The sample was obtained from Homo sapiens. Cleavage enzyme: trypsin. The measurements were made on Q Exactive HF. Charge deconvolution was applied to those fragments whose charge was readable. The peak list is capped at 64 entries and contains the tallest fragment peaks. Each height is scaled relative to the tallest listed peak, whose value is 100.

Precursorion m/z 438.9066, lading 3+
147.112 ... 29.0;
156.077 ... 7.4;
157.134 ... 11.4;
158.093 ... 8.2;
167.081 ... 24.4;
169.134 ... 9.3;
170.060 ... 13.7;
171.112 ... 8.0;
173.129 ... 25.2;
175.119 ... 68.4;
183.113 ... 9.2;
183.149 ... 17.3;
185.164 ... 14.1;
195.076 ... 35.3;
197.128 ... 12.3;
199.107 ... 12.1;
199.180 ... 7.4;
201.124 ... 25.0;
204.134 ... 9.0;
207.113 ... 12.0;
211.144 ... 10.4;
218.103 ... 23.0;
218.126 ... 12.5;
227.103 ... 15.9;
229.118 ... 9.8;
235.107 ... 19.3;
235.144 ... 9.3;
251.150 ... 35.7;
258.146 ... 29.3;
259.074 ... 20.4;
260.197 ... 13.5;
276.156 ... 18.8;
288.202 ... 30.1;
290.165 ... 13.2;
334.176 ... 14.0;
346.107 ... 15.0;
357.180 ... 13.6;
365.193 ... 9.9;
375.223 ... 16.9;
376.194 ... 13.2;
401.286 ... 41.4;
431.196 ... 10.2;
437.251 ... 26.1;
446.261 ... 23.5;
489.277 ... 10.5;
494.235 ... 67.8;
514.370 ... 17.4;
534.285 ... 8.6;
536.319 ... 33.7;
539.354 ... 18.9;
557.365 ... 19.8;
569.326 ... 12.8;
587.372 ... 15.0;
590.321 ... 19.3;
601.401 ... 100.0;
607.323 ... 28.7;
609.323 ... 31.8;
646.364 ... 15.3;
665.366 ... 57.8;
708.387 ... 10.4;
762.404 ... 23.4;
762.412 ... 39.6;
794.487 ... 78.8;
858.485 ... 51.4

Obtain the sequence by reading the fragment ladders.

Precursor record: m/z 438.9066 | charge 3+ | neutral mass 1313.698 Da.

y series | from C-terminus | start H2O + H+ (19.018):
y1 147.112: +128.094 = K
y2 276.156: +129.044 = E
y3 375.223: +99.067 = V
y4 446.261: +71.038 = A
y5 609.323: +163.062 = Y
y6 708.387: +99.064 = V
From the last y ion up to MH+: 606.32 = unidentified residues

b ladder from the N-terminus, baseline proton = 1.007:
b2 251.150: +250.143 = a gap consistent with H + L/I
b3 365.193: +114.043 = N
b4 494.235: +129.042 = E
b5 607.323: +113.088 = L/I

Combined: (250.143 Da)NELVYAVEK. These steps give only the mass of each gap. Any L could be I.

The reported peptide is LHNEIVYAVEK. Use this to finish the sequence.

LH accounts for the 250.143 gap (calc. 250.143).
The whole peptide comes to 1313.698 Da, against 1313.698 measured.

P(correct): 0.99
Annotation: 494.24 (b4), 251.15 (b2), 609.32 (y5), 258.15 (y2-H2O), 147.11 (y1), 607.32 (b5), 446.26 (y4), 276.16 (y2), 375.22 (y3), 334.18 (int(VYA)), 708.39 (y6), 365.19 (b3)